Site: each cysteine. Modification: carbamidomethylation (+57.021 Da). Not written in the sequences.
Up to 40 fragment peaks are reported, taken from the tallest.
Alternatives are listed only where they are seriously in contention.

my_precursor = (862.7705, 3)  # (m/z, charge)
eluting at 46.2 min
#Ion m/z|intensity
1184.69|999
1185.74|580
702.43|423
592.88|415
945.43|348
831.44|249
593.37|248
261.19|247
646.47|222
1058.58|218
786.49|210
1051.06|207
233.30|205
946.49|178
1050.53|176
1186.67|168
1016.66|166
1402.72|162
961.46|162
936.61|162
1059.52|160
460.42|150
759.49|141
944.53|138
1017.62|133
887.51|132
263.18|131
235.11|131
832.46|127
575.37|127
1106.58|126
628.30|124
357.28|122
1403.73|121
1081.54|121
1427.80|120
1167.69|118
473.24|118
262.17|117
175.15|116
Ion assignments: 460.42 [y4] | 575.37 [y5 +D] | 646.47 [y6 +A] | 759.49 [y7 +L] | 887.51 [y8 +Q] | 1016.66 [y9 +E] | 1184.69 [y11 +PA] | 592.88 [y11(2+)] | 1427.80 [y13 +NE] | 831.44 [b7] | 945.43 [b8 +N] | 473.24 [b8(2+)] | 1058.58 [b9 +I] | 1402.72 [b12 +TNE] | 1167.69 [y11-NH3] | 628.30 [b11-H2O(2+) or y6-H2O] | 832.46 [b7 isotope] | 946.49 [b8 isotope] | 1059.52 [b9 isotope] | 1185.74 [y11 isotope] | 1403.73 [b12 isotope]
Best hit: LQHSSMFNITNEPAEQLADSLIK [secure, 99%]
Precursor error: +3.9 ppm
Intensity explained: 60%
Source protein: Adenosylmethionine-8-amino-7-oxononanoate aminotransferase (bioA, A9A5K7)
Protein positions: 56-78
Residues the ladder does not order: L1-F7, N11-E12, P13-A14, S20-K23

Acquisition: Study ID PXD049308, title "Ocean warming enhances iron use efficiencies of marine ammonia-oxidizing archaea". The biological source of the sample is Nitrosopumilus maritimus SCM1. The sample: strain: SCM1; material: whole cells; medium: trace metal clean medium with 1 mM ammonia. For digestion, trypsin was used. What were the spectra measured on? Orbitrap Fusion. Low-resolution MS/MS; allow 0.5 m/z on fragment masses.